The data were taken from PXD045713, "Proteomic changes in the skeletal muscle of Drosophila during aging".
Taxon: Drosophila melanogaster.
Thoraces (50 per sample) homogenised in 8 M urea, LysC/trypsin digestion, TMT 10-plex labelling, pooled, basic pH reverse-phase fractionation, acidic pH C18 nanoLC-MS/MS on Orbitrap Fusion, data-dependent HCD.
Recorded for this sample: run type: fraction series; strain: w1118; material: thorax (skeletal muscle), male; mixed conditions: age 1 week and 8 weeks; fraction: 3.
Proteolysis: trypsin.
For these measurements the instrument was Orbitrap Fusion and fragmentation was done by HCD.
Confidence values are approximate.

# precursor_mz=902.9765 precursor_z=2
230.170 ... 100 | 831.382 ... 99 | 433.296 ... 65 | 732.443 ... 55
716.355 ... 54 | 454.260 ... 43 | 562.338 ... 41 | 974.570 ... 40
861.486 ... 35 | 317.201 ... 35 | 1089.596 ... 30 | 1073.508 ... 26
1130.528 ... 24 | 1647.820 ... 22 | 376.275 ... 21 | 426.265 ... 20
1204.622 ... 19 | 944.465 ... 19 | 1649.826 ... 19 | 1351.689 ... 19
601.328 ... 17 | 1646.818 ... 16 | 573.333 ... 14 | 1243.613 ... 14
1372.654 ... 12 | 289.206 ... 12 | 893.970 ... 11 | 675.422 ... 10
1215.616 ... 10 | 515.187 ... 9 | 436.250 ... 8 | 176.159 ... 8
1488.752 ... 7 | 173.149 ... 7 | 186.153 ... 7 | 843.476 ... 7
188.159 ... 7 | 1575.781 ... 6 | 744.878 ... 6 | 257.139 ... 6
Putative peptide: [+229.1629]-SHFDDIEGIEGK[+229.1629]
Match probability: 99%
Mods: a TMT 6/10/11-plex tag on the N-terminus and a TMT 6/10/11-plex tag on K12
Molecular formula: C74[13C]8H127N17[15N]2O26
Calculated mass: 1803.9409 Da
Share of listed intensity explained: 90%
Species: Drosophila melanogaster
Order taken from the database: none
Interpreted peaks: whole tag = 230.170; a1 = 289.206; b1 = 317.201; y1 = 376.275; a2 = 426.265; y2 = 433.296; b2-H2O = 436.250; b2 = 454.260; internal HFDD = 515.187; y3 = 562.338; a3 = 573.333; b3 = 601.328; y4 = 675.422; b4 = 716.355; y5 = 732.443; y11²⁺ = 744.878; b5 = 831.382; y6-H2O = 843.476; y6 = 861.486; parent-H2O²⁺ = 893.970; b6 = 944.465; y7 = 974.570; b7 = 1073.508; y8 = 1089.596; b8 = 1130.528; y9 = 1204.622; a9 = 1215.616; b9 = 1243.613; y10 = 1351.689; b10 = 1372.654; y11 = 1488.752